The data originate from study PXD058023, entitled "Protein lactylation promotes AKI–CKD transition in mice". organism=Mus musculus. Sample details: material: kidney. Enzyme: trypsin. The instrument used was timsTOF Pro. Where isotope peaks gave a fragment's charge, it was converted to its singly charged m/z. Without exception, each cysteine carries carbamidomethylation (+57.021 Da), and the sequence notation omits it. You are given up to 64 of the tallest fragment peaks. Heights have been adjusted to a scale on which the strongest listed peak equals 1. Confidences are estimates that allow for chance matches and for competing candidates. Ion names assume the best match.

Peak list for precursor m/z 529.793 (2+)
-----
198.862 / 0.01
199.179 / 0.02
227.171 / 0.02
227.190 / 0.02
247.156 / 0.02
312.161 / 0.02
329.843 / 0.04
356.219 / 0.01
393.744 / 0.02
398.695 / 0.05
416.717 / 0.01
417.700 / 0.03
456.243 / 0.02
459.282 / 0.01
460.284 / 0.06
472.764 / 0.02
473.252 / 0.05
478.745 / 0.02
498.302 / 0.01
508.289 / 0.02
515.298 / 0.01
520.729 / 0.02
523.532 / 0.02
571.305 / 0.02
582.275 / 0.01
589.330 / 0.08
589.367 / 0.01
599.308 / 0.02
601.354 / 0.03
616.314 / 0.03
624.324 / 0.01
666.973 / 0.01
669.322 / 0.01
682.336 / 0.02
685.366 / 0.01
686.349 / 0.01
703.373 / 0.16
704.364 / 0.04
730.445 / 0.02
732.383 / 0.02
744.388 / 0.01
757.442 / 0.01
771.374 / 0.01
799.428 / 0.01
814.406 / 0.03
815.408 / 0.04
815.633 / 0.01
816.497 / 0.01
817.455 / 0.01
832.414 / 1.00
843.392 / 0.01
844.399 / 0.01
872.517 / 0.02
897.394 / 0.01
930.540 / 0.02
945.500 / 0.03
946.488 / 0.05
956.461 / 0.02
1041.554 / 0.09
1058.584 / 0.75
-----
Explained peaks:
460.28  y3 +K[hydroxyisobutyryl]AR
589.33  y4 +E
703.37  y5 +N
832.41  y6 +E
416.72  y6²⁺
945.50  y7 +L
473.25  y7²⁺
356.22  b3 +LLE
599.31  b5 +NE
685.37  y5-H2O
686.35  y5-NH3
814.41  y6-H2O
582.28  b5-NH3
199.18  a2
571.31  a5
1058.58  precursor
Top hit: LLENEK[hydroxyisobutyryl]AR
Estimated confidence: 0.85
PTMs: hydroxyisobutyrylation on K6; Formula: C45H79N13O16; Calculated monoisotopic mass: 1057.5768 Da; Organism: Mus musculus; Measured neutral mass: 1057.571 Da; Residues whose order the peaks leave open: K6-R8